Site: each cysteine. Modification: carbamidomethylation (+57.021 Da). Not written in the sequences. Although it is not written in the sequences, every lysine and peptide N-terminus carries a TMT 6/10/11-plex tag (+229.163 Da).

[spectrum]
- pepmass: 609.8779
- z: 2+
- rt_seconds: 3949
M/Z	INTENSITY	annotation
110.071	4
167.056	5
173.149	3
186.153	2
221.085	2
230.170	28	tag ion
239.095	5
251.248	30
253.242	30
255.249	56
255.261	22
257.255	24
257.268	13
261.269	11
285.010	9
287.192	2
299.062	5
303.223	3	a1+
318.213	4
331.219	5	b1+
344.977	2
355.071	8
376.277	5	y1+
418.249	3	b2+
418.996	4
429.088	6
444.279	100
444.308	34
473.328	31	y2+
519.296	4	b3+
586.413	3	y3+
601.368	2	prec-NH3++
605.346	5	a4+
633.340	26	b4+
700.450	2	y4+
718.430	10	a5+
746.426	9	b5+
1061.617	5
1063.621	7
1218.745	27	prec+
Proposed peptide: TSTNLPK, probability 99%
Elemental formula: C48[13C]8H97N11[15N]2O16; Calculated mass: 1217.7385 Da; Backbone bonds with an ion: 6 of 6; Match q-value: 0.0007; Order taken from the database: none

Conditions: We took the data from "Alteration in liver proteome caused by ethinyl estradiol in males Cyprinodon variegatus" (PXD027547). The biological material was derived from Cyprinodon variegatus. Digestion of the proteins employed trypsin. Analysis was carried out on LTQ Orbitrap Elite.